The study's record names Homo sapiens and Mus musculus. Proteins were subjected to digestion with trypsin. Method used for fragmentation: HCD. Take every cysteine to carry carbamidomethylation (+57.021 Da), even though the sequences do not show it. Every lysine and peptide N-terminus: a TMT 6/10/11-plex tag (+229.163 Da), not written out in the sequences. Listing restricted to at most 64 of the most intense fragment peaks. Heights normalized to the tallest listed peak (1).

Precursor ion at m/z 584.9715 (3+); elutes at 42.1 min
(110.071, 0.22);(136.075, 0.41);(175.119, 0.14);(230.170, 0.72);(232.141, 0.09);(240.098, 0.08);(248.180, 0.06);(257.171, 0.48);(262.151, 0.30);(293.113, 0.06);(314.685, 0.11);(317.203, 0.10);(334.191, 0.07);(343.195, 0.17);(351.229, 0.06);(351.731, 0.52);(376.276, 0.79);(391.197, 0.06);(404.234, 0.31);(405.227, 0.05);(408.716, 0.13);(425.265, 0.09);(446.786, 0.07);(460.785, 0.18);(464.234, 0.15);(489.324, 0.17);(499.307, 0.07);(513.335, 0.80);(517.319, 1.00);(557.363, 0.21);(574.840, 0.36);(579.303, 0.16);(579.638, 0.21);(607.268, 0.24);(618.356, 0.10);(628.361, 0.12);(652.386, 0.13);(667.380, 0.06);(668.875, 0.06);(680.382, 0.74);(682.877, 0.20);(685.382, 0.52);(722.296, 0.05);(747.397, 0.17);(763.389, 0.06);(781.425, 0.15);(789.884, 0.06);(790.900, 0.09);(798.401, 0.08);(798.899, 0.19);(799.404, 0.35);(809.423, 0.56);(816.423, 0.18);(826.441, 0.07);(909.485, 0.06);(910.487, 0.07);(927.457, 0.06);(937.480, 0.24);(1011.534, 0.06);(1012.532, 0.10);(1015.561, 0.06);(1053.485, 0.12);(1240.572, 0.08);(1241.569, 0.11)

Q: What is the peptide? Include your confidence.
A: SSLYEQMGDHK
Chance of being right: 99%

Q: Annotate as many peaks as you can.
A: 376.276 -> y1, 513.335 -> y2, 257.171 -> y2(2+), 628.361 -> y3, 314.685 -> y3(2+), 685.382 -> y4, 343.195 -> y4(2+), 816.423 -> y5, 408.716 -> y5(2+), 317.203 -> b1, 404.234 -> b2, 517.319 -> b3, 680.382 -> b4, 809.423 -> b5, 937.480 -> b6, 1240.572 -> b9, 334.191 -> y4-H2O(2+), 799.404 -> y5-NH3, 927.457 -> y6-NH3, 464.234 -> y6-NH3(2+), 499.307 -> b3-H2O, 489.324 -> a3, 652.386 -> a4, 781.425 -> a5, 909.485 -> a6, 293.113 -> internal-YE, 110.071 -> Imm-H, 136.075 -> Imm-Y, 230.170 -> intact tag, 1241.569 -> b9 M+1

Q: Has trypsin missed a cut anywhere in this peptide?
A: Missed sites: 0.

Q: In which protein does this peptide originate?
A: General transcription factor 3C polypeptide 3 (GTF3C3, Q9Y5Q9, Homo sapiens), residues 258 to 268; it is shared, with other genes numbering 1.